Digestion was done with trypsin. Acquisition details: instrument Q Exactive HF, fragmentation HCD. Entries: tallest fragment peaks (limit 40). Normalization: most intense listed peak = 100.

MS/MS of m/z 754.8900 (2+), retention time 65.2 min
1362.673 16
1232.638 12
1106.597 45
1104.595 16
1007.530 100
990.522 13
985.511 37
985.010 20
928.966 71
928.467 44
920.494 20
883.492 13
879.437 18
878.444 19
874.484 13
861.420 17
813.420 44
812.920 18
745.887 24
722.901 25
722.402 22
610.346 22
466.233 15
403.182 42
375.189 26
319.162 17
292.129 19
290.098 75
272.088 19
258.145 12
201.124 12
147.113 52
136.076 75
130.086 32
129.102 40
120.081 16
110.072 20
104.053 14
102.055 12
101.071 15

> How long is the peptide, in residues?
14 amino acid residues.

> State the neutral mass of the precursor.
1507.765 Da = 2 × (m/z − 1.00728).

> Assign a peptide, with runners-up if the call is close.
SSDLVSANRLFGDK
Posterior probability: 0.99

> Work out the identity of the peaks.
1007.530 = y_9+; 290.098 = b_3+; 147.113 = y_1+; 1106.597 = y_10+; 403.182 = b_4+; 129.102 = y_1-H2O+; 130.086 = y_1-NH3+; 375.189 = a_4+; 745.887 = p-H2O++; 610.346 = y_11++; 920.494 = y_8+; 272.088 = b_3-H2O+; 319.162 = y_3+; 1362.673 = b_13+; 120.081 = Imm-F; 466.233 = y_4+; 258.145 = int VSA

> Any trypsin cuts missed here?
Missed cleavages: 1; C-terminal to R9.

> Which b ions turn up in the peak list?
b3, b4 and b13.

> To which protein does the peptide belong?
Antithrombin-III (Serpinc1, P32261), residues 170 to 183.